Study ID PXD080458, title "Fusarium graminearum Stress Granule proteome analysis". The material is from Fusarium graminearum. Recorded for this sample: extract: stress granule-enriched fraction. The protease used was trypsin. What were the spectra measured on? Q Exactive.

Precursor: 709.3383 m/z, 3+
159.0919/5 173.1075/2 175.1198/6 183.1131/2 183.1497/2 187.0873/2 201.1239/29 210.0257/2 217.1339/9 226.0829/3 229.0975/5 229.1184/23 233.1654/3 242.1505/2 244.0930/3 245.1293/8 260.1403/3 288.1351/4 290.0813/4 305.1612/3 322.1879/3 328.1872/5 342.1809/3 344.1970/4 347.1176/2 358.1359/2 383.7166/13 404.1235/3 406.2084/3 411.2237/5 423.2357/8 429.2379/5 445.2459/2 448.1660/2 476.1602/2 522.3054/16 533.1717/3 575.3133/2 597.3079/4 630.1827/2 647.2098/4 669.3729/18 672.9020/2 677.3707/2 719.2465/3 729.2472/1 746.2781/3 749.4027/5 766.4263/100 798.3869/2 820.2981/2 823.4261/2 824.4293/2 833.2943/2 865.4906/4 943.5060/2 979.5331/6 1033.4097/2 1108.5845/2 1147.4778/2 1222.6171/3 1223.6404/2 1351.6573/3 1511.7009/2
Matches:
  DLVTWC[Carbamidomethyl]ENENVPFVTFR (near certain)
Modified residues: carbamidomethylation on C6
Monoisotopic mass: 2124.9939 Da
Matched intensity: 84%
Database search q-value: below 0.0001
Protein's organism: Gibberella zeae
Precursor neutral mass: 2124.993 Da
Stretches of unproven order: D1-L2
Peak assignments:
m/z 159.0919: W immonium
m/z 175.1198: y1
m/z 201.1239: a2
m/z 217.1339: internal PF-CO
m/z 226.0829: internal EN-H2O
m/z 229.1184: b2
m/z 244.0930: internal EN
m/z 245.1293: internal PF
m/z 260.1403: internal TW-CO
m/z 288.1351: internal TW
m/z 290.0813: internal C[Carbamidomethyl]E
m/z 305.1612: y2-NH3
m/z 322.1879: y2
m/z 328.1872: b3
m/z 344.1970: internal VPF
m/z 347.1176: internal WC[Carbamidomethyl]
m/z 358.1359: internal NEN
m/z 383.7166: y6^2+
m/z 404.1235: internal C[Carbamidomethyl]EN
m/z 406.2084: y3-NH3
m/z 411.2237: b4-H2O
m/z 423.2357: y3
m/z 429.2379: b4
m/z 445.2459: internal PFVT
m/z 448.1660: internal TWC[Carbamidomethyl]
m/z 476.1602: internal WC[Carbamidomethyl]E
m/z 522.3054: y4
m/z 597.3079: b5-H2O
m/z 669.3729: y5
m/z 749.4027: y6-NH3
m/z 766.4263: y6
m/z 865.4906: y7
m/z 979.5331: y8
m/z 1108.5845: y9
m/z 1147.4778: b9
m/z 1222.6171: y10
m/z 1351.6573: y11
m/z 1511.7009: y12